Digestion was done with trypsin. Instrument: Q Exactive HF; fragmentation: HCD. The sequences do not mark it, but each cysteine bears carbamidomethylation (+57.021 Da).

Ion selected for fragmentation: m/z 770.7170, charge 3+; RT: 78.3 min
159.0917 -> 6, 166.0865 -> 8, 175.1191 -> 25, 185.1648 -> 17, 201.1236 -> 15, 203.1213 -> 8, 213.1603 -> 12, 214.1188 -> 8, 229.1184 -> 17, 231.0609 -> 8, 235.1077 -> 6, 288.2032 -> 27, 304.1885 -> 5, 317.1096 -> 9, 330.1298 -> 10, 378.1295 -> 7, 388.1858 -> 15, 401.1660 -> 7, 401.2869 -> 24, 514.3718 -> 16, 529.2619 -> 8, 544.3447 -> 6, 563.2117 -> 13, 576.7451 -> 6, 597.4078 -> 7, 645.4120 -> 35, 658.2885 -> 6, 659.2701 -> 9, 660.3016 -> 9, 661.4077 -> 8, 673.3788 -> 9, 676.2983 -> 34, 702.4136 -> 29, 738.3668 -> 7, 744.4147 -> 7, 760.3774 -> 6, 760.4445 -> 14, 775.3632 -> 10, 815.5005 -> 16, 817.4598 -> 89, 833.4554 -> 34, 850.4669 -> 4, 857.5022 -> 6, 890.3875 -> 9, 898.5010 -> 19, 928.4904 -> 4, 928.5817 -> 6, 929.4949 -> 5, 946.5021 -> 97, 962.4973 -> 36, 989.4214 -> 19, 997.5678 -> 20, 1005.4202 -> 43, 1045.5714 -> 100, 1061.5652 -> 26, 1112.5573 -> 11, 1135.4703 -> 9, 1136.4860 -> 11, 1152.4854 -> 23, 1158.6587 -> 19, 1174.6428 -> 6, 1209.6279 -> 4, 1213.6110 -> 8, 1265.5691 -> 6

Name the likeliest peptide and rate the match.
* VM[+15.9949]SNDLVDDFIVEGDMLILR: high, 99%

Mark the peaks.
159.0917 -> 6 [?], 166.0865 -> 8 [?], 175.1191 -> 25 [y1], 185.1648 -> 17 [int(LV-CO)], 201.1236 -> 15 [int(DL-CO)], 203.1213 -> 8 [?], 213.1603 -> 12 [int(LV)], 214.1188 -> 8 [?], 229.1184 -> 17 [int(DL)], 231.0609 -> 8 [int(DD)], 235.1077 -> 6 [?], 288.2032 -> 27 [y2], 304.1885 -> 5 [?], 317.1096 -> 9 [int(SND)], 330.1298 -> 10 [int(VDD)], 378.1295 -> 7 [int(DDF)], 388.1858 -> 15 [?], 401.1660 -> 7 [int(VEGD)], 401.2869 -> 24 [y3], 514.3718 -> 16 [y4], 529.2619 -> 8 [?], 544.3447 -> 6 [?], 563.2117 -> 13 [b5], 576.7451 -> 6 [?], 597.4078 -> 7 [?], 645.4120 -> 35 [y5], 658.2885 -> 6 [b6-H2O], 659.2701 -> 9 [b6-NH3], 660.3016 -> 9 [?], 661.4077 -> 8 [?], 673.3788 -> 9 [?], 676.2983 -> 34 [b6], 702.4136 -> 29 [?], 738.3668 -> 7 [?], 744.4147 -> 7 [?], 760.3774 -> 6 [?], 760.4445 -> 14 [y6], 775.3632 -> 10 [b7], 815.5005 -> 16 [?], 817.4598 -> 89 [y7], 833.4554 -> 34 [?], 850.4669 -> 4 [?], 857.5022 -> 6 [?], 890.3875 -> 9 [b8], 898.5010 -> 19 [?], 928.4904 -> 4 [y8-H2O], 928.5817 -> 6 [?], 929.4949 -> 5 [?], 946.5021 -> 97 [y8], 962.4973 -> 36 [?], 989.4214 -> 19 [?], 997.5678 -> 20 [?], 1005.4202 -> 43 [b9], 1045.5714 -> 100 [y9], 1061.5652 -> 26 [?], 1112.5573 -> 11 [?], 1135.4703 -> 9 [b10-NH3], 1136.4860 -> 11 [?], 1152.4854 -> 23 [b10], 1158.6587 -> 19 [y10], 1174.6428 -> 6 [?], 1209.6279 -> 4 [?], 1213.6110 -> 8 [?], 1265.5691 -> 6 [b11]

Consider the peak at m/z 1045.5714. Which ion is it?
The identity of the m/z 1045.5714 peak is y9: the last 9 residues (VEGDMLILR), charge 1+.

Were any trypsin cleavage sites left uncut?
No site was missed.